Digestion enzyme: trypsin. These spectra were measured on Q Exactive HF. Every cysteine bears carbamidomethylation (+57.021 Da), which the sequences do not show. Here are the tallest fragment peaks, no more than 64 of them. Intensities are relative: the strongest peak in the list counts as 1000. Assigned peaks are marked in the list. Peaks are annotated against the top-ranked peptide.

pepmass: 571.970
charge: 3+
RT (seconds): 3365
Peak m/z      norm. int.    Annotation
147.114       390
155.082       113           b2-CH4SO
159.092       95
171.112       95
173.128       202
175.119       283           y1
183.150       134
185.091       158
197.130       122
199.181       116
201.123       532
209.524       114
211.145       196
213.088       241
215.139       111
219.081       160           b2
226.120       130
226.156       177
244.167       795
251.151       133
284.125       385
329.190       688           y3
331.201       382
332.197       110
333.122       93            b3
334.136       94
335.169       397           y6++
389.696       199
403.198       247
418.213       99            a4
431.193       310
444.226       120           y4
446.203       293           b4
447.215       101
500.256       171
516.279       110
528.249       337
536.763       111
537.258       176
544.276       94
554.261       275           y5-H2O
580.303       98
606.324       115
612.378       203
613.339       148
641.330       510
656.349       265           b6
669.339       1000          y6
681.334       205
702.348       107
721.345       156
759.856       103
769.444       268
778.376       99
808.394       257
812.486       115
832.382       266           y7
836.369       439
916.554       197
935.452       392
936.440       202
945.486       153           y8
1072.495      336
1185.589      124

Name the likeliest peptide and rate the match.
M(+15.99)ANIPLLLYPQDGPR
ID confidence: high

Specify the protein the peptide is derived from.
Prosaposin (PSAP, P07602), residues 172 to 186.

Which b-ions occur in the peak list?
b2, b3, b4 and b6.

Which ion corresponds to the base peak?
Peak at m/z 669.339, assigned y6: the last 6 residues (PQDGPR), charge 1+.

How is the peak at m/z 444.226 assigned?
Peak at m/z 444.226, assigned y4: the last 4 residues (DGPR), charge 1+.